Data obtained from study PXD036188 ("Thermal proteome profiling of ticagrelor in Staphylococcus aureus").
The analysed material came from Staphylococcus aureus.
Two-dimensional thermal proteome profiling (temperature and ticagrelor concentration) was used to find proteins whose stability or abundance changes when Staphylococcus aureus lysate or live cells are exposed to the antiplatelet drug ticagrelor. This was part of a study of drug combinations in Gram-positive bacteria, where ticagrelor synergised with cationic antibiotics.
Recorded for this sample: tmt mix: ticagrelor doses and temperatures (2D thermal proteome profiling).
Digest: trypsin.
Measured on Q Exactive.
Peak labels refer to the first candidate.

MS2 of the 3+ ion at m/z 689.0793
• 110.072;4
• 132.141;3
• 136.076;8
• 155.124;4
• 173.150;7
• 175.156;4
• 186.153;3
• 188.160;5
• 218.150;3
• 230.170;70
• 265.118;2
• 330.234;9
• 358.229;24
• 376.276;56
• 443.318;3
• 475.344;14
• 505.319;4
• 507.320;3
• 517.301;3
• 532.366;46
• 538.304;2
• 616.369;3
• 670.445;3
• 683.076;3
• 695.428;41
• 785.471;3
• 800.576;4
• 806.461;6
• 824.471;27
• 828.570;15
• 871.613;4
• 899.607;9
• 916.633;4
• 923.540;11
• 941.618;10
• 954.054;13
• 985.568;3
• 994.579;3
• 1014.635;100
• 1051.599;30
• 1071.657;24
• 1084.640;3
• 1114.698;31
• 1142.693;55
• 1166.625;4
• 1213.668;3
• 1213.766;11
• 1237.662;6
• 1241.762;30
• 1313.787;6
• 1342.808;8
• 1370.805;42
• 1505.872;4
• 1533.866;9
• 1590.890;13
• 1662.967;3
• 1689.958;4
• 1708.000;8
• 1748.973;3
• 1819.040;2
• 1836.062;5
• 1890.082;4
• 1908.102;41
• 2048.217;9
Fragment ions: 136.076 -> Y immonium | 230.170 -> intact tag | 330.234 -> a1 | 358.229 -> b1 | 376.276 -> y1 | 443.318 -> a2 | 475.344 -> y2 | 517.301 -> y8-18^2 | 532.366 -> y3 | 683.076 -> prec-18^3 | 695.428 -> y4 | 800.576 -> a3 | 806.461 -> y5-18 | 824.471 -> y5 | 828.570 -> b3 | 871.613 -> a4 | 899.607 -> b4 | 923.540 -> y6 | 994.579 -> y7 | 1014.635 -> b5 | 1051.599 -> y8 | 1071.657 -> b6 | 1114.698 -> a7 | 1142.693 -> b7 | 1166.625 -> y9 | 1213.766 -> a8 | 1237.662 -> y10 | 1241.762 -> b8 | 1342.808 -> a9 | 1370.805 -> b9 | 1505.872 -> a10 | 1533.866 -> b10 | 1590.890 -> b11 | 1689.958 -> b12 | 1708.000 -> y12
Peptide: (tmt)-QLK(tmt)ADGAVEYGVK(tmt) 0.99
Mods: a TMT 6/10/11-plex tag on the N-terminus, a TMT 6/10/11-plex tag on K3 and a TMT 6/10/11-plex tag on K13 | Calculated mass: 2064.2188 Da | Mass error: -1.3 ppm | Bond coverage: 11 of 12 | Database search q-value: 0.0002 | Neutral mass: 2064.216 Da